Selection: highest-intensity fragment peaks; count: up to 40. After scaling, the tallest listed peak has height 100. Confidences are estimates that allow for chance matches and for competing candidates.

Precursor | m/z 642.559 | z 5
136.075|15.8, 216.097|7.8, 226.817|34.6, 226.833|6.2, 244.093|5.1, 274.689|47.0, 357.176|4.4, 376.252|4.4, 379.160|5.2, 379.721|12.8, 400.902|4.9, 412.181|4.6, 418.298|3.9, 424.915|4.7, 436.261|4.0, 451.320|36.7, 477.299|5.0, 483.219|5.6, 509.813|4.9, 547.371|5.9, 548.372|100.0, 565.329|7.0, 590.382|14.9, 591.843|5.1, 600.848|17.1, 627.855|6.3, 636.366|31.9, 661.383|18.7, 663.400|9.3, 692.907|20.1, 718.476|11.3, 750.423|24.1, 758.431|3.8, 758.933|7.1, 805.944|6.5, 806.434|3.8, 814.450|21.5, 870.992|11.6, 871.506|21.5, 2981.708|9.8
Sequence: ATLK[TMTpro]PEGQAALDQLYSQLSNLDPK[TMTpro] (0.90)
PTMs: a TMTpro tag on K4 and a TMTpro tag on K24; Explained intensity: 70%; Cleavages seen: 11 of 23; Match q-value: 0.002; Observed mass: 3207.759 Da; Order not shown by the fragments: A1-K4, P5-Q8, Y15-L21
Ion assignments:
136.075|15.8 = imm(Y), 216.097|7.8 = internal SQ, 226.817|34.6 = unknown, 226.833|6.2 = unknown, 244.093|5.1 = internal DQ, 274.689|47.0 = y2^2, 357.176|4.4 = internal LDQ, 376.252|4.4 = unknown, 379.160|5.2 = internal YSQ, 379.721|12.8 = unknown, 400.902|4.9 = unknown, 412.181|4.6 = internal PEGQ, 418.298|3.9 = unknown, 424.915|4.7 = unknown, 436.261|4.0 = unknown, 451.320|36.7 = y1, 477.299|5.0 = unknown, 483.219|5.6 = internal PEGQA, 509.813|4.9 = unknown, 547.371|5.9 = unknown, 548.372|100.0 = y2, 565.329|7.0 = b8^2, 590.382|14.9 = unknown, 591.843|5.1 = b9-H2O^2, 600.848|17.1 = b9^2, 627.855|6.3 = b10-NH3^2, 636.366|31.9 = b10^2, 661.383|18.7 = unknown, 663.400|9.3 = y3, 692.907|20.1 = b11^2, 718.476|11.3 = b4, 750.423|24.1 = b12^2, 758.431|3.8 = unknown, 758.933|7.1 = unknown, 805.944|6.5 = b13-NH3^2, 806.434|3.8 = unknown, 814.450|21.5 = b13^2, 870.992|11.6 = b14^2, 871.506|21.5 = unknown, 2981.708|9.8 = unknown

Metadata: For digestion, trypsin was used. Instrument = Orbitrap Fusion Lumos.